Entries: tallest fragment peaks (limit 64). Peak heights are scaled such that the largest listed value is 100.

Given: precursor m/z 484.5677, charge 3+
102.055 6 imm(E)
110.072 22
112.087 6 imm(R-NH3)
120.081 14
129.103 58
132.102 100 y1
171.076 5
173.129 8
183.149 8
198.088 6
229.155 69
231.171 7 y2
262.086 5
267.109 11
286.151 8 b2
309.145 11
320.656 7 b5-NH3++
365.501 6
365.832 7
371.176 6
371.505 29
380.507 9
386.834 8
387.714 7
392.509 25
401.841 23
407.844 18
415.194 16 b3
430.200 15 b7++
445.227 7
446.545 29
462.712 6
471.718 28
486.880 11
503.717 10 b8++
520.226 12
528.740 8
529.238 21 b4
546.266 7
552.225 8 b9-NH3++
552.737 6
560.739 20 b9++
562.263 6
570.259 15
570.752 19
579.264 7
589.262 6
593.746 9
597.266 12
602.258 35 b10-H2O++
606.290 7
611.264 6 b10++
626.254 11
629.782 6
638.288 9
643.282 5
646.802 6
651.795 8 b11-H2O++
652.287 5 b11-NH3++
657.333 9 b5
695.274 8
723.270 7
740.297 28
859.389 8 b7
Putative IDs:
1. REENKSDM[Oxidation]NTVL (prob. 99%)
Modified residues: oxidation on M8; Matched intensity: 32%; Bonds covered: 9 of 11; Protein: Acetyl-CoA carboxylase 1 (ACACA, Q13085); Residues: 1014-1025; Protein's organism: Homo sapiens; Residues whose order the peaks leave open: R1-E2, S6-D7

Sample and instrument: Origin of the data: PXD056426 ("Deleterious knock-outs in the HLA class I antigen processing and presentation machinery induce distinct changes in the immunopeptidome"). The sample under study is from Homo sapiens. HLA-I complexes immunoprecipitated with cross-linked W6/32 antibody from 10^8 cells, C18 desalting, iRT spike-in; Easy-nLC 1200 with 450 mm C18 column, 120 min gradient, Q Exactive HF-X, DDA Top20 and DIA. Sample details: strain: HAP1; material: cultured cells; extract: HLA class I immunopeptides (W6/32 immunoprecipitation). Enzyme field: none; sample not digested. The data were collected using HCD fragmentation.